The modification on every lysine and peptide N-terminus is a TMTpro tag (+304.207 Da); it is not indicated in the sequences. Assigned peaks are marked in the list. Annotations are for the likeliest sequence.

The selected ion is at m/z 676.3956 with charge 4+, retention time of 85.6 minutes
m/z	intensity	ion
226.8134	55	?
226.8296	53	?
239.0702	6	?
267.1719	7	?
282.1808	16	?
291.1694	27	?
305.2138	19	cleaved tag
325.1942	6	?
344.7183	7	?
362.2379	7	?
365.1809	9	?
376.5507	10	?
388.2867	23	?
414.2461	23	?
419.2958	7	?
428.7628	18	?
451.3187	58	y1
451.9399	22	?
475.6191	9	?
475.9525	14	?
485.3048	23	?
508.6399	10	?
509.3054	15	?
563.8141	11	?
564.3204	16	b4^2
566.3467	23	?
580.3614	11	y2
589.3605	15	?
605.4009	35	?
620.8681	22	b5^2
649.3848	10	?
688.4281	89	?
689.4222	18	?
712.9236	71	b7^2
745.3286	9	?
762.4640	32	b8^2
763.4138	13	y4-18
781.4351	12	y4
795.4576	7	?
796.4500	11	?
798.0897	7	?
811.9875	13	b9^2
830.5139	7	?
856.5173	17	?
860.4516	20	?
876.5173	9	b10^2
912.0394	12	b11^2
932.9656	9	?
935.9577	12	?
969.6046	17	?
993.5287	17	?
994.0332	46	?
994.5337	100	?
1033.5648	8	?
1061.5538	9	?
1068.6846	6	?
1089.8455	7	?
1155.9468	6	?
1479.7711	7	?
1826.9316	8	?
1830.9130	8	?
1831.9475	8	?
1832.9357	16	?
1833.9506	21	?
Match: M[Oxidation]NKEILAVVEAVSNEK
Certainty: near certain
Formula: C100[13C]21H207N23[15N]6O36S
Intensity explained: 23%
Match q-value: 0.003
Order taken from the database: M1-E4, L6-A7, S13-N14

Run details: Protein cleavage by trypsin. Source instrument: Orbitrap Fusion Lumos.